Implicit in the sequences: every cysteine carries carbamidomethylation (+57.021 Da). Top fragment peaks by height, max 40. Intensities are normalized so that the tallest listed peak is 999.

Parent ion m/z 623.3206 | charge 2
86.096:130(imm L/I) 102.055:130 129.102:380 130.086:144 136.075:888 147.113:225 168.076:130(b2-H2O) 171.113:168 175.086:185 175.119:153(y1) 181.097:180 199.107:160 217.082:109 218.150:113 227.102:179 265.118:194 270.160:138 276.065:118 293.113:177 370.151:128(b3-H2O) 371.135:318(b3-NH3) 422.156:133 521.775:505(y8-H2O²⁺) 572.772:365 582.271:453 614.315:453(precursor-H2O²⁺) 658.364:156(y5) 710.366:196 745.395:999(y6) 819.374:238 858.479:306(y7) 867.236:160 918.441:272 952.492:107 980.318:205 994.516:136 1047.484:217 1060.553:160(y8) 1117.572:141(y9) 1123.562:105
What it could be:
#1 QGW[Oxidation]ISNQQLR (90%)
Error: +0.4 ppm
Order taken from the database: N6-L9

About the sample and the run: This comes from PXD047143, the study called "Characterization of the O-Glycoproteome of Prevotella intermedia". The sample was obtained from Prevotella intermedia ATCC 25611 = DSM 20706. Sample details: strain: ATCC 25611. Proteins were digested with trypsin. MS used: Orbitrap Fusion Lumos.